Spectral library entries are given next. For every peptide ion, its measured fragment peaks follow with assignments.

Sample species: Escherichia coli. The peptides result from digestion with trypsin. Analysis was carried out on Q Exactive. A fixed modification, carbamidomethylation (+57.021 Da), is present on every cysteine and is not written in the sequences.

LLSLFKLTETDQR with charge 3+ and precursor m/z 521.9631
103.055:4
110.072:6
116.071:3
120.081:47 F immonium
129.102:82
130.065:3
136.076:5
147.113:3
149.045:5
150.045:3
155.118:3
158.092:4 y1-NH3
159.092:5
167.055:9
168.055:5
169.052:4
173.129:38 internal LS-CO
175.119:19 y1
197.165:3
199.181:97 a2
201.123:25 internal LS
210.168:6
210.174:3
224.176:3
227.175:23 b2
231.098:3 internal TE
231.149:4
233.165:4
244.093:2 internal DQ
268.141:3
269.124:3
270.181:5
276.171:30 internal FK
285.167:4 y2-H2O
286.151:13 y2-NH3
296.197:8 b3-H2O
299.062:13
300.061:15
301.058:15
302.057:9
303.178:100 y2
304.829:4
314.208:5 b3
348.192:4 internal SLF
389.255:3 internal LFK
418.035:4
418.204:5 y3
495.764:9 y8(2+)
519.253:9 y4
569.299:15 y9(2+)
571.360:4
589.371:7
625.840:4 y10(2+)
648.295:13 y5
660.351:4 y11-H2O(2+)
669.357:34 y11(2+)
674.349:3
725.899:5 y12(2+)
749.343:34 y6
844.416:3 y7-H2O
862.427:47 y7
990.522:18 y8
1035.537:6
1137.592:7 y9
Match confidence: 99%

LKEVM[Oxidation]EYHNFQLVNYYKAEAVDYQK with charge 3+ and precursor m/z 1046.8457
129.102:100 y1-H2O
130.086:14 y1-NH3
136.076:29 Y immonium
147.113:19 y1
240.134:15
242.186:35 b2
251.103:9
257.161:20 y2-H2O
258.145:38 y2-NH3
275.171:17 y2
278.114:10 internal NY
286.140:20 internal AVD
292.129:17 internal YQ
292.166:10 internal YK
371.229:30 b3
385.208:17
438.235:51 y3
441.177:9 internal NYY
470.297:9 b4
486.220:9
503.262:8 internal NFQL
511.360:9
527.237:10 internal HNFQ
553.262:35 y4
580.773:17 b9(2+)
614.316:10
640.314:19
652.331:14 y5
654.309:14 b10(2+)
654.810:15 b10(2+) M+1
662.353:9
662.823:17
686.340:14
686.841:16
704.341:15
718.338:60 b11(2+)
723.368:23 y6
742.880:10
746.367:11
761.384:10
774.880:28 b12(2+)
777.379:12
824.416:12 b13(2+)
852.410:22 y7
852.941:8
881.937:12
923.447:59 y8
939.459:9
962.968:12 b15(2+)
1025.850:13
1041.506:11
1051.542:32 y9
1115.544:12 y18(2+)
1160.543:11 b9
1214.607:37 y10
1303.621:13
1319.656:9
1351.655:13
1377.664:17 y11
1435.666:14 b11
1491.710:34 y12
1583.826:8 b13-CH4SO
1590.782:11 y13
1703.865:9 y14
Match confidence: 99%